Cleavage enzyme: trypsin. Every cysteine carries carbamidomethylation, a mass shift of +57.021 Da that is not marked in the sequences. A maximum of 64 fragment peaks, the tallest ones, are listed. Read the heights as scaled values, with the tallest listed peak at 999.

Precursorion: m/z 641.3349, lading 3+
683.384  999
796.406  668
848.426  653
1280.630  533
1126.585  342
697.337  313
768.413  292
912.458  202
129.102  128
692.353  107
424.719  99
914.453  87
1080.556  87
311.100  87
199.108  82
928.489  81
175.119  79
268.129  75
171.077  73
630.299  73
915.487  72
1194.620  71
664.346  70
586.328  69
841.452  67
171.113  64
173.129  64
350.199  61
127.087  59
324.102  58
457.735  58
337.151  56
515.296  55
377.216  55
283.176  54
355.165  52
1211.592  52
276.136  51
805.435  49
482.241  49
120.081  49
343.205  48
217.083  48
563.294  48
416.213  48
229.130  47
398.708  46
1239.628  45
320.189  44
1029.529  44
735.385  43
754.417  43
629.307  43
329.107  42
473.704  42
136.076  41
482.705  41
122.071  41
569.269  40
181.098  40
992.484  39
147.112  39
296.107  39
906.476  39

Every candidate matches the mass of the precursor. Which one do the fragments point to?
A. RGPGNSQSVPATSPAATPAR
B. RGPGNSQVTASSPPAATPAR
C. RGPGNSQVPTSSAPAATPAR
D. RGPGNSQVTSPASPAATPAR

Candidate C.

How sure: almost certain, 99%
Assignments:
y7	683.384
b8	796.406
y12	1126.585
b7	697.337
a8	768.413
int PT	199.108
y10	928.489
y1	175.119
y6	586.328
y9	841.452
int PT-28	171.113
b4-18	350.199
y5	515.296
b6-18^2+	276.136
b5	482.241
y3	343.205
y2-17	229.130
b8^2+	398.708
b13	1239.628
y11	1029.529
y8	754.417
b6	569.269
int PT-18	181.098